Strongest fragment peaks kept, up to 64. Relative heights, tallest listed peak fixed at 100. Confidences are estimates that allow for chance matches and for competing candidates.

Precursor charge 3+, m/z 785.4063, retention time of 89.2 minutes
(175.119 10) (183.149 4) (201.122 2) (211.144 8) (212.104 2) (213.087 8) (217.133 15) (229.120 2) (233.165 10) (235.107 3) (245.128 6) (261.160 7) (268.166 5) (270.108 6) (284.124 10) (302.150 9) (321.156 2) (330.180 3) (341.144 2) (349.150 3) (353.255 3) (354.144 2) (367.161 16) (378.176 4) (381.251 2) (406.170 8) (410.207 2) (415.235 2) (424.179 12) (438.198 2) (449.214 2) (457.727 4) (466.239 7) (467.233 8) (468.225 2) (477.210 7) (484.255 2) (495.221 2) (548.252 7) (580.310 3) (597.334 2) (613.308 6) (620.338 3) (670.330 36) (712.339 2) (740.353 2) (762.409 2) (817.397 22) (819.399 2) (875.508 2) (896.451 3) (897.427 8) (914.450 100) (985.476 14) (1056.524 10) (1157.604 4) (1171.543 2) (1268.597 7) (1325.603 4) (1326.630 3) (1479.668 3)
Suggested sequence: LFSFGPLIGPGPDAAPFGFSGFR
Conf.: 0.99
Runners-up: none close
Monoisotopic mass: 2353.1895 Da | Precursor error: +3.2 ppm | Intensity explained: 79% | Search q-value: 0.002 | Source protein: Glucans biosynthesis protein (SAMN04488557_3724, A0A1I7NV53) | Termini: one end was not made by the enzyme
Peak labels: 914.45 y8, 670.33 y6, 817.40 y7, 367.16 internal PGPD, 217.13 internal PF-28, 985.48 y9, 1056.52 y10, 233.17 a2, 284.12 internal PDA, 175.12 y1, 302.15 internal FGP, 897.43 y8-17, 213.09 internal PD, 211.14 internal PL, 466.24 y4, 1268.60 y12, 261.16 b2, 613.31 y5, 245.13 internal PF, 270.11 internal GPD, 268.17 internal GPL, 183.15 internal PL-28, 457.73 y8^2+, 349.15 internal GFSG, 330.18 b3-18, 235.11 internal FS, 762.41 b7, 1171.54 y11, 212.10 internal GPG, 449.21 y4-17, 381.25 internal GPLI, 740.35 y15^2+, 875.51 b8, 438.20 internal PGPDA, 341.14 internal GPDA, 415.24 internal FGPL

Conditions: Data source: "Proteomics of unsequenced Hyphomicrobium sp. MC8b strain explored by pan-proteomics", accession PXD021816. Taxonomy: Hyphomicrobium sp. MC8b. Experimental condition: strain: MC8b; material: cells; medium: mineral minimal medium; time: exponential phase; genome: PRJEB40967. Peptides were produced with trypsin as the protease. Instrument used: Q Exactive HF.